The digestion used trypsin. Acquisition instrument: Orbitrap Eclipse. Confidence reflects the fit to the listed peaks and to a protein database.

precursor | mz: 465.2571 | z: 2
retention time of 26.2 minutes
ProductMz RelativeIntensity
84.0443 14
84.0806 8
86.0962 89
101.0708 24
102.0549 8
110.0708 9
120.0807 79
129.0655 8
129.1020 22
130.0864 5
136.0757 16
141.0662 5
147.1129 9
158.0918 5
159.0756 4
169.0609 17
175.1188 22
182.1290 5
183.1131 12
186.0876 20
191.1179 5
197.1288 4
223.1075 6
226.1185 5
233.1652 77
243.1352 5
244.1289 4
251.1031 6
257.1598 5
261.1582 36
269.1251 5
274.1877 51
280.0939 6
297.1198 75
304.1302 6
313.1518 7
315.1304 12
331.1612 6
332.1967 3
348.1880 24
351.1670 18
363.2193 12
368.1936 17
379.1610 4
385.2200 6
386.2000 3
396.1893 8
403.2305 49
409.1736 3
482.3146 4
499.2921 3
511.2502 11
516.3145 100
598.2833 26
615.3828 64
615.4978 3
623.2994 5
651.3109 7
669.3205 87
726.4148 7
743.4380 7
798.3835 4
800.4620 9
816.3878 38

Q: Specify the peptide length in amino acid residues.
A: 8 residues.

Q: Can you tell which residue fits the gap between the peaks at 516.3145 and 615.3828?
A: The gap comes to 99.0683. The residue that fits is valine (V), residue mass 99.0684.

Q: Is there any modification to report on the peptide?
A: Negative.

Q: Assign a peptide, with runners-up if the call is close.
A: EGQVLEVR [99%]

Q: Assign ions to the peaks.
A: 84.0443 [imm(E-H2O)], 86.0962 [imm(L/I)], 101.0708 [imm(Q)], 102.0549 [a1], 158.0918 [y1-NH3], 159.0756 [a2], 169.0609 [b2-H2O], 175.1188 [y1], 186.0876 [internal GQ], 243.1352 [internal LE], 257.1598 [y2-NH3], 274.1877 [y2], 297.1198 [b3-H2O], 315.1304 [b3], 363.2193 [y6-H2O++], 385.2200 [y3-H2O], 386.2000 [y3-NH3], 396.1893 [b4-H2O], 403.2305 [y3], 499.2921 [y4-NH3], 516.3145 [y4], 615.3828 [y5], 726.4148 [y6-NH3], 743.4380 [y6], 800.4620 [y7]
Likely co-fragmented peptide: LFASYSNK [z=2] - 147.1129 [y1], 261.1582 [b2], 332.1967 [b3], 348.1880 [y3], 511.2502 [y4], 598.2833 [y5], 669.3205 [b6], 816.3878 [y7]